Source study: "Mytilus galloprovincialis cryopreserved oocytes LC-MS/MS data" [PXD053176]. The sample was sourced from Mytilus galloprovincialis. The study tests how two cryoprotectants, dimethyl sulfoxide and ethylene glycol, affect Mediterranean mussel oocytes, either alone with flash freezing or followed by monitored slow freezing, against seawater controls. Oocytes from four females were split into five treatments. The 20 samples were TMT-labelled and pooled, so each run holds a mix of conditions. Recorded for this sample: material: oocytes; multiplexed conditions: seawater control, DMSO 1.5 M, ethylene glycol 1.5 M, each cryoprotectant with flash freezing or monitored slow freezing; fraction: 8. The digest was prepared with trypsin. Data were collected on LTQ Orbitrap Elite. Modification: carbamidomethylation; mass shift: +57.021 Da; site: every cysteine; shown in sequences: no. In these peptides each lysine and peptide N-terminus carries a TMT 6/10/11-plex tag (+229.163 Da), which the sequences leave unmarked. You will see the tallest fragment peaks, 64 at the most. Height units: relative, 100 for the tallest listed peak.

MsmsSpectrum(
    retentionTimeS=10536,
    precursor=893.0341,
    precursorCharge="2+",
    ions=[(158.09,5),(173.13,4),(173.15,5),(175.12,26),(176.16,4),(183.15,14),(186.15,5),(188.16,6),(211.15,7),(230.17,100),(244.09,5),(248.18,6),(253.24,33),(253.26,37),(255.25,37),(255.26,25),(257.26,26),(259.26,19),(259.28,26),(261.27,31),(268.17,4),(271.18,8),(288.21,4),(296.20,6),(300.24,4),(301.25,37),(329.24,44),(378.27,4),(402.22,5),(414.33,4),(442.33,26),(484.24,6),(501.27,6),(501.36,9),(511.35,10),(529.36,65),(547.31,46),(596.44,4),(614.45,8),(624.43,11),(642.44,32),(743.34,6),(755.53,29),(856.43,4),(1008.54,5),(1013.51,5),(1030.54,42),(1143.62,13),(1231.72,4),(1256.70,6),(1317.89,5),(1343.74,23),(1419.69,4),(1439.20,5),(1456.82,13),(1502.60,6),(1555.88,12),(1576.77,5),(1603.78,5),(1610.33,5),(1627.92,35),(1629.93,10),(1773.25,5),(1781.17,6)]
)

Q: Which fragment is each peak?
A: y1-NH3 (158.09), y1 (175.12), int. IP-CO (183.15), int. IP (211.15), tag ion (230.17), int. DQ (244.09), int. PIG (268.17), y2-NH3 (271.18), y2 (288.21), a1 (301.25), b1 (329.24), y3-NH3 (402.22), a2 (414.33), b2 (442.33), int. PIGTD (484.24), a3 (501.36), b3-H2O (511.35), b3 (529.36), y4 (547.31), a4 (614.45), b4-H2O (624.43), b4 (642.44), b5 (755.53), y9-NH3 (1013.51), y9 (1030.54), y10 (1143.62), y11 (1256.70), y12 (1343.74), y13 (1456.82)

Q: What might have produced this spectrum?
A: VLSIIPIGTDQMLR (99%)

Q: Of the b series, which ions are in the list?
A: b1, b2, b3, b4 and b5.

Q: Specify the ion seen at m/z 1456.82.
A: The identity of the m/z 1456.82 peak is y13: the last 13 residues (LSIIPIGTDQMLR), charge 1+.

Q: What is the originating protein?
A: Mitochondrial proton/calcium exchanger protein (MGAL_10B055056, A0A8B6GYG8), residues 343 to 356.

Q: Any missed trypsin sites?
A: Zero.